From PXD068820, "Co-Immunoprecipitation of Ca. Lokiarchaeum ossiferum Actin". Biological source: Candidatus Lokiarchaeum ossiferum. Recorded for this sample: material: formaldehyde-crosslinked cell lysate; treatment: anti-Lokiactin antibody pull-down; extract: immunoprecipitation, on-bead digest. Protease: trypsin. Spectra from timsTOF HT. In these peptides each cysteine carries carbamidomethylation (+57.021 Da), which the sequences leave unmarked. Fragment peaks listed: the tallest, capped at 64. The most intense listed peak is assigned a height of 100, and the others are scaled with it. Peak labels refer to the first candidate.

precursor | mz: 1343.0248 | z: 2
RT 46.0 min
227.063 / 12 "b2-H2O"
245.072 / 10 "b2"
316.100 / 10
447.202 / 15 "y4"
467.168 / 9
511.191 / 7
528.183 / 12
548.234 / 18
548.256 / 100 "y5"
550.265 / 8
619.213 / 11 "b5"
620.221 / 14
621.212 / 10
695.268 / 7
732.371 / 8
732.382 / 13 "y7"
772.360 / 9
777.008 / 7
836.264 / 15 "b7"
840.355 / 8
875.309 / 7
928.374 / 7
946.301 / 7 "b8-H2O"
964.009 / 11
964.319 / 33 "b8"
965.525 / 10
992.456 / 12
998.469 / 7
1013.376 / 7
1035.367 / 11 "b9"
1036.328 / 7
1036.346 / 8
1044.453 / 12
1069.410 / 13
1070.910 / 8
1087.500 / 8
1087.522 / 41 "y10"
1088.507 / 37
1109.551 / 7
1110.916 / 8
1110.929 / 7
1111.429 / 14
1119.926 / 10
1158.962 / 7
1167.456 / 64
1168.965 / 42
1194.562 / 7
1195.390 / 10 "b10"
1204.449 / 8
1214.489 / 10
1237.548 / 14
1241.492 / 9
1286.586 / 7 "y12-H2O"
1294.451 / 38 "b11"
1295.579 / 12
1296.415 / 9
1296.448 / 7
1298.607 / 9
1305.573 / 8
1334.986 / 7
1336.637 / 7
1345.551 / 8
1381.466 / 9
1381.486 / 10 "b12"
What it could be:
1. EDDCVGCQACVSGCPEEAITIEDA (almost certain, 99%)
Mods: only the fixed ones | Share of listed intensity explained: 37% | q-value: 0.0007 | Protein's organism: Candidatus Lokiarchaeum